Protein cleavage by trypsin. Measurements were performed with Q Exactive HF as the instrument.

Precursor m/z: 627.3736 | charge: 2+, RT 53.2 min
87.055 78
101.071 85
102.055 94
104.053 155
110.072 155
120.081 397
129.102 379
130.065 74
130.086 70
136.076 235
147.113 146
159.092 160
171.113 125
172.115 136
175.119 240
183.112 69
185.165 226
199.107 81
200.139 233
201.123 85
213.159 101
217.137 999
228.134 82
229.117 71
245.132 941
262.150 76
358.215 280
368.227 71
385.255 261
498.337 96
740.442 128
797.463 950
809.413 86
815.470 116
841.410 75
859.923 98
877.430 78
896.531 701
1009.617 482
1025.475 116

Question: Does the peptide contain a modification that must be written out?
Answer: No, there is none to report.

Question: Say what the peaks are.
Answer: immonium N at 87.055, immonium Q at 101.071, immonium M at 104.053, y1 at 175.119, internal IV-CO at 185.165, internal IV at 213.159, a2 at 217.137, b2 at 245.132, b3 at 358.215, y3-NH3 at 368.227, y3 at 385.255, y4 at 498.337, y6 at 740.442, y7 at 797.463, y8 at 896.531, y9 at 1009.617

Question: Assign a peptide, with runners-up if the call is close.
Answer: MIIVGNQLPLR (99%)

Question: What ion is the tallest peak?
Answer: Peak m/z 217.137 -> a2: the first 2 residues (MI), charge 1+, minus CO.

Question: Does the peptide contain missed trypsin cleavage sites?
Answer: Missed sites: 0.